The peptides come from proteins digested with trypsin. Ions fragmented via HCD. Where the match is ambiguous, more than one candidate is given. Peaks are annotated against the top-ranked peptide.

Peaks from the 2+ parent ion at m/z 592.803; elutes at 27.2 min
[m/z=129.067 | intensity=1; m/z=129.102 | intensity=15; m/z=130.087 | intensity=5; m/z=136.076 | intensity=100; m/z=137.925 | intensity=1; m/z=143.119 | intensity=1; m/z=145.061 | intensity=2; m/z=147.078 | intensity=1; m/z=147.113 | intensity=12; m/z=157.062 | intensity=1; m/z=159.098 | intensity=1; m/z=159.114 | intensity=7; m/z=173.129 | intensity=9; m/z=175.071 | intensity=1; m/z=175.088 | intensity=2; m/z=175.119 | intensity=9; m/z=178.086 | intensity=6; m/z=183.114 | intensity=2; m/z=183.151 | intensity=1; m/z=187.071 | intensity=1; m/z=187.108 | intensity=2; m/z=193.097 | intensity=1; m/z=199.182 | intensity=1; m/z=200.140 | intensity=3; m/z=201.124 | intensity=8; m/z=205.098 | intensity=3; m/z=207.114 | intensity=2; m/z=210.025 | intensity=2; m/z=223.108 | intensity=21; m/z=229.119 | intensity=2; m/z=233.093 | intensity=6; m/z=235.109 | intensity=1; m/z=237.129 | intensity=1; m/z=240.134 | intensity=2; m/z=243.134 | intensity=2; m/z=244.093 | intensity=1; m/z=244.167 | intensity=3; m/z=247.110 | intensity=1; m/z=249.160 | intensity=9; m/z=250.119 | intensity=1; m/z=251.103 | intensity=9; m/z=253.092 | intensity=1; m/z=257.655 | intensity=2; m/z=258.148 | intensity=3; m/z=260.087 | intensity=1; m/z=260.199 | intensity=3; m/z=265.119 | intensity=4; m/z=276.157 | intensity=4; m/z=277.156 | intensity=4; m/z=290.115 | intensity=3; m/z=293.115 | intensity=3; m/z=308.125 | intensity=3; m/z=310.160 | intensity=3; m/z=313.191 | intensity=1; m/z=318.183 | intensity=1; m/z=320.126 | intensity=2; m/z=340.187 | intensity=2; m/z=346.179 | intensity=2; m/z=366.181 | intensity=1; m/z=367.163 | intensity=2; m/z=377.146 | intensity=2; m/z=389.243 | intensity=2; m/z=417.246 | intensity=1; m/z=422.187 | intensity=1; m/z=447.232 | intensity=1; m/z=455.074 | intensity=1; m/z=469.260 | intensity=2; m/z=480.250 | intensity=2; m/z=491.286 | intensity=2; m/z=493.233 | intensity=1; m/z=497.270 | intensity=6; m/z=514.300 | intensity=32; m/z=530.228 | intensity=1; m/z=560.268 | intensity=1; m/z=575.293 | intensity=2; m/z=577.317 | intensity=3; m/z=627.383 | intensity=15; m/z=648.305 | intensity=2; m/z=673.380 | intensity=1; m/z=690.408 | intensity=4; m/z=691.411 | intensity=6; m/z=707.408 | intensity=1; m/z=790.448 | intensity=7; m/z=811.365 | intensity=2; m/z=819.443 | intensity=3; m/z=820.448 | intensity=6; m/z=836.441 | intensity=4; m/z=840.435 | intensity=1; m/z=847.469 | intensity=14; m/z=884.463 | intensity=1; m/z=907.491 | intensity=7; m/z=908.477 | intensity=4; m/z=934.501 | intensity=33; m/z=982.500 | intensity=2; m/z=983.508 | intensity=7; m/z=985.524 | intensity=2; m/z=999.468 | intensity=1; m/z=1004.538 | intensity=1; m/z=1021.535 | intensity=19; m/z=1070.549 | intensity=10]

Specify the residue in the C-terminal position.
R, arginine.

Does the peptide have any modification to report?
None to report.

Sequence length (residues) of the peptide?
Residues: 10.

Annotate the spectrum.
136.076 is immonium Y, 934.501 is y8+, 514.300 is y4+, 223.108 is a2+, 1021.535 is y9+, 627.383 is y5+, 847.469 is y7+, 175.119 is y1+, 251.103 is b2+, 249.160 is YL-CO internal, 790.448 is y6+, 233.093 is b2-H2O+, 497.270 is y4-NH3+, 277.156 is YL internal, 290.115 is SGY-H2O internal, 308.125 is SGY internal, 320.126 is b3-H2O+, 243.134 is LE internal, 340.187 is PLE internal, 377.146 is b4-H2O+, 145.061 is SG internal, 417.246 is y3+, 147.078 is SS-CO internal, 157.062 is SS-H2O internal, 175.071 is SS internal

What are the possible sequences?
YSSGYLPLER [99%]

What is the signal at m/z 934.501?
The m/z 934.501 peak is y8+, meaning the last 8 residues (SGYLPLER), charge 1+.

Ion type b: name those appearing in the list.
b2.